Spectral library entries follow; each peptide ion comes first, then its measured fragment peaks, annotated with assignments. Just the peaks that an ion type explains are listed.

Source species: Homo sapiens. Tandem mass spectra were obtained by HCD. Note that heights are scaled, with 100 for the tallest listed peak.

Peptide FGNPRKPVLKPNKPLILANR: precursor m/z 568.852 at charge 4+
120.081	100 [imm(F)]
175.119	18 [y1]
177.102	9 [a2]
205.097	13 [b2]
340.197	19 [int(KPN)]
360.198	20 [y3]
398.755	10 [y7 2+]
473.281	46 [y4]
586.367	41 [y5]
699.450	17 [y6]
700.384	6 [b6]
709.107	9 [y19 3+]
738.937	16 [b13 2+]
796.502	44 [y7]
1009.596	8 [b9]
1135.694	7 [y10]
1137.689	11 [b10]
Est. probability: 99%